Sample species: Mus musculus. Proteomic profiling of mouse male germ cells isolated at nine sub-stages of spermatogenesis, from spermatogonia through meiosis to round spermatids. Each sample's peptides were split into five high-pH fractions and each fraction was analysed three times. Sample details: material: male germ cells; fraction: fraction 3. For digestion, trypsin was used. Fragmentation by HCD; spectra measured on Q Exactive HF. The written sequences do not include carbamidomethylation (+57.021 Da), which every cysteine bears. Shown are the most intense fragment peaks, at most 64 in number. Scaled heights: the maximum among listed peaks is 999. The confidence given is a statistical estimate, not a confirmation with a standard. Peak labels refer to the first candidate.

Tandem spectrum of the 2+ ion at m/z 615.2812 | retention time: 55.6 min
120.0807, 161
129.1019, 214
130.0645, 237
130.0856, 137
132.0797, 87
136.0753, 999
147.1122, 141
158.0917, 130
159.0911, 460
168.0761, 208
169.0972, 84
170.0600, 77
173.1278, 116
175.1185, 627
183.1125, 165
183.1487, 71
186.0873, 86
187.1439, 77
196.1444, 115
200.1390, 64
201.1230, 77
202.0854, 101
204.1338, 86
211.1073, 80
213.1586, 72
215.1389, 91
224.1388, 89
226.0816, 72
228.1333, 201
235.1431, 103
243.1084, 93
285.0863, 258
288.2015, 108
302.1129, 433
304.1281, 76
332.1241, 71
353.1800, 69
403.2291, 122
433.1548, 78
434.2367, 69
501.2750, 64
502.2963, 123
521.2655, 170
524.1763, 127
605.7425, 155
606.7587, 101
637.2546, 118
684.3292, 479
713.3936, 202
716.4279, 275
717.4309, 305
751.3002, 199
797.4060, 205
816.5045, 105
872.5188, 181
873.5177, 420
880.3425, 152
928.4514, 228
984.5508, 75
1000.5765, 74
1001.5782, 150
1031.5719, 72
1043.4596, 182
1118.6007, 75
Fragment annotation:
- 175.1185: y(1) +R
- 434.2367: y(4) +GTT
- 521.2655: y(5) +S
- 684.3292: y(6) +Y
- 797.4060: y(7) +I
- 928.4514: y(8) +M
- 302.1129: b(2) +WD
- 433.1548: b(3) +M
- 158.0917: y(1)-NH3
- 136.0753: immonium Y
- 159.0911: immonium W
Possible peptides:
1) WDMIYSGTTR (almost certain)
Modified residues: none | Monoisotopic mass: 1228.5547 Da | Precursor error: -5.5 ppm | Neutral mass: 1228.548 Da